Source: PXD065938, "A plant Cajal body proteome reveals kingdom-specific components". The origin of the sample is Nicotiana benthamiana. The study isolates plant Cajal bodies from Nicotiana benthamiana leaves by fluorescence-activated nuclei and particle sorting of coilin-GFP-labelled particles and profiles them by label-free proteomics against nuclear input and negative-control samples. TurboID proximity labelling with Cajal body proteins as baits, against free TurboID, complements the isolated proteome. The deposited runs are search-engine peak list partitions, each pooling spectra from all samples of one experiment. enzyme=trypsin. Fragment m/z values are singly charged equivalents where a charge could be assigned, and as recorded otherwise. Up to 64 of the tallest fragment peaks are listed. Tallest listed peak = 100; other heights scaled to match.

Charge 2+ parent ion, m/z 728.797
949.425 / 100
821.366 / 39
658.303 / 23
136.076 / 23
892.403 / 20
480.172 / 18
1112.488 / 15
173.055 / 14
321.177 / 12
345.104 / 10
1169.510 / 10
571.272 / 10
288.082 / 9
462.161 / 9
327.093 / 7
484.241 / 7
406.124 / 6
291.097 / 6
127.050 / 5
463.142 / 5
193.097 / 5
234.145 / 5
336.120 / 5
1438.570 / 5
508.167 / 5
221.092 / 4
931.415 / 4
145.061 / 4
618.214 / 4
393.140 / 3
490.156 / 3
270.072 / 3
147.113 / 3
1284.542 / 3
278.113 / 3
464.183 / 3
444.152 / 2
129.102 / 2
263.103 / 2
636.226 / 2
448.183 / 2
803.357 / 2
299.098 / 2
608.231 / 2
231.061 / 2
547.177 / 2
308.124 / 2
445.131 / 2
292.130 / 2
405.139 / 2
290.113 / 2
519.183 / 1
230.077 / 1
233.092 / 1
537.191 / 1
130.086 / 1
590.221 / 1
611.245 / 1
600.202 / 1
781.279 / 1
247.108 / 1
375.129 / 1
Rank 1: GDDGYGAYSSYSSK (0.99)
Monoisotopic mass: 1455.5790 Da
Bond coverage: 12 of 13
Precursor neutral mass: 1455.579 Da
Residues the ladder does not order: G1-D2
Ion assignments: 949.425 (y9+), 821.366 (y7+), 658.303 (y6+), 136.076 (Imm-Y), 892.403 (y8+), 480.172 (a5+), 1112.488 (y10+), 173.055 (b2+), 321.177 (y3+), 345.104 (b4+), 1169.510 (y11+), 571.272 (y5+), 288.082 (b3+), 327.093 (b4-H2O+), 484.241 (y4+), 193.097 (internal GY-CO), 234.145 (y2+), 336.120 (internal DGY), 508.167 (b5+), 221.092 (internal GY), 931.415 (y9-H2O+), 145.061 (a2+), 618.214 (b7-H2O+), 393.140 (internal DGYG), 490.156 (b5-H2O+), 270.072 (b3-H2O+), 147.113 (y1+), 1284.542 (y12+), 278.113 (internal GYG), 129.102 (y1-H2O+), 636.226 (b7+), 803.357 (y7-H2O+), 608.231 (a7+), 231.061 (internal DD), 547.177 (b6-H2O+), 292.130 (internal YGA), 130.086 (y1-NH3+), 781.279 (b8-H2O+)